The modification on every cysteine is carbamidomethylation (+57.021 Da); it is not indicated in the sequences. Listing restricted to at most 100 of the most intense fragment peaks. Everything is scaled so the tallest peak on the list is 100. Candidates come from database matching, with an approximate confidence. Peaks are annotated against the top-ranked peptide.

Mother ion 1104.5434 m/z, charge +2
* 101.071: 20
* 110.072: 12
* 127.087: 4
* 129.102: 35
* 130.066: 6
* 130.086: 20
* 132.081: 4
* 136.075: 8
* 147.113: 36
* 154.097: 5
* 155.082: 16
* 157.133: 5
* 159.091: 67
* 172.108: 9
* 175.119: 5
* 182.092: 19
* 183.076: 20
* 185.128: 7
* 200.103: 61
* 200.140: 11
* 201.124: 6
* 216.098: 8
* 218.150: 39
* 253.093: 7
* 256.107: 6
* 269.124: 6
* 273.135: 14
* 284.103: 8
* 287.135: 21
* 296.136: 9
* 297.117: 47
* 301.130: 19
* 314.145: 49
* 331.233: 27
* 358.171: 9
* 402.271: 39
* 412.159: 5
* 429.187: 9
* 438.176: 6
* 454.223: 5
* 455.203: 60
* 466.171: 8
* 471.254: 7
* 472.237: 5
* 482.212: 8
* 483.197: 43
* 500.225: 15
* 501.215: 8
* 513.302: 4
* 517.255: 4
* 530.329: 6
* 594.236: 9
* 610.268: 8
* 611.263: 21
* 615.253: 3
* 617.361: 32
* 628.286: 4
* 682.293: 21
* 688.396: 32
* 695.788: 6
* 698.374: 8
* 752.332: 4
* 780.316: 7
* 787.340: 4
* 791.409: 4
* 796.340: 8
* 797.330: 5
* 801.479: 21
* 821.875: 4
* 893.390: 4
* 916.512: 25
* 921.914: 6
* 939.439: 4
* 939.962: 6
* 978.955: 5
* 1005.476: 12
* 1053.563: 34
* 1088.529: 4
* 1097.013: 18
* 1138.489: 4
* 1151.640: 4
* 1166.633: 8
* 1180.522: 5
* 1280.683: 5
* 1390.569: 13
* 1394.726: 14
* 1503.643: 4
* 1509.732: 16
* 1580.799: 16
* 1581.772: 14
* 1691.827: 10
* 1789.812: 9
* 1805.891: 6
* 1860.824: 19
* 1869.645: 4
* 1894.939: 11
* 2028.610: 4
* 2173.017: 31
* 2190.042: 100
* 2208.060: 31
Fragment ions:
| m/z | ion |
|---|---|
| 101.071 | a1 |
| 110.072 | imm(H) |
| 129.102 | y1-18 |
| 130.086 | y1-17 |
| 147.113 | y1 |
| 157.133 | internal IA-28 |
| 159.091 | imm(W) |
| 172.108 | a2 |
| 182.092 | b2-18 |
| 183.076 | b2-17 |
| 185.128 | internal IA |
| 200.103 | b2 |
| 200.140 | y2-18 |
| 201.124 | y2-17 |
| 216.098 | internal SQ |
| 218.150 | y2 |
| 253.093 | internal HD |
| 269.124 | internal ASQ-18 |
| 273.135 | internal NW-28 |
| 287.135 | internal ASQ |
| 296.136 | b3-18 |
| 297.117 | b3-17 |
| 301.130 | internal NW |
| 314.145 | b3 |
| 331.233 | y3 |
| 358.171 | internal ASQA |
| 402.271 | y4 |
| 429.187 | internal NWQ |
| 482.212 | b4-18 |
| 483.197 | b4-17 |
| 500.225 | b4 |
| 513.302 | y5-17 |
| 530.329 | y5 |
| 610.268 | b5-18 |
| 611.263 | b5-17 |
| 617.361 | y6 |
| 628.286 | b5 |
| 682.293 | b6-17 |
| 688.396 | y7 |
| 695.788 | b12-17^2 |
| 752.332 | b13-17^2 |
| 796.340 | b7-18 |
| 797.330 | b7-17 |
| 801.479 | y8 |
| 916.512 | y9 |
| 939.439 | b17^2 |
| 1053.563 | y10 |
| 1138.489 | b10-17 |
| 1280.683 | y12 |
| 1390.569 | b12-17 |
| 1394.726 | y13 |
| 1503.643 | b13-17 |
| 1580.799 | y15 |
| 1691.827 | y16-17 |
| 1860.824 | b17-17 |
| 1894.939 | y17 |
Proposed sequence: QANWQADNNLHDIASQALAK
Probability correct: 99%
PTMs: none
Chemical formula: C94H146N30O32
Bond coverage: 16 of 19
Precursor neutral mass: 2207.072 Da

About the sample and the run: Protein cleavage by trypsin. Data acquired on Q Exactive. These are deconvoluted peaks, so an ion of higher charge, the precursor included, can appear at its 1+ m/z.